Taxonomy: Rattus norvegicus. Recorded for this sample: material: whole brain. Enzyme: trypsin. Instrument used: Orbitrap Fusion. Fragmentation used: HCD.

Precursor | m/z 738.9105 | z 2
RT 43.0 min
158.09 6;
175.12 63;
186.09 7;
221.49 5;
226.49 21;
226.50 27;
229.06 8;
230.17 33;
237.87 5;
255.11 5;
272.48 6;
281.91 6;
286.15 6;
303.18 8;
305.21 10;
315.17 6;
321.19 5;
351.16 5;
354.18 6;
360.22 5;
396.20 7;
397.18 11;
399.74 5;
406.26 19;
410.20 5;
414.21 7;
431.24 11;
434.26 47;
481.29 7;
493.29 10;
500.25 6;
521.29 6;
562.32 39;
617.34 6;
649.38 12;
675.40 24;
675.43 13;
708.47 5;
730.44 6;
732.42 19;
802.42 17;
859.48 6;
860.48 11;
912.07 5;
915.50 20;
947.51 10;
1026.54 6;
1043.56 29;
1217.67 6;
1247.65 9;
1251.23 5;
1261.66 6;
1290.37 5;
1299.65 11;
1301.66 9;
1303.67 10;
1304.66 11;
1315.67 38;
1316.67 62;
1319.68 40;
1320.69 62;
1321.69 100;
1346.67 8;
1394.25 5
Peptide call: (tmtpro)-EQLGQSVQQR (0.99)
Modifications: a TMTpro tag on the N-terminus
Formula: C55[13C]7H106N18[15N]2O21
Calculated monoisotopic mass: 1475.8017 Da
Explained intensity: 36%
Backbone bonds with an ion: 9 of 9
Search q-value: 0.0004
Taxon: Rattus norvegicus
Measured neutral mass: 1475.806 Da
Residues the ladder does not order: none
Assigned peaks: 175.12 y1, 434.26 b1, 562.32 b2, 1043.56 y9, 675.40 b3, 915.50 y8, 732.42 b4, 406.26 a1, 802.42 y7, 860.48 b5, 431.24 y3, 947.51 b6, 305.21 tag ion, 303.18 y2, 414.21 y3-NH3, 617.34 y5, 1026.54 y9-NH3, 286.15 y2-NH3, 158.09 y1-NH3, 315.17 int QSV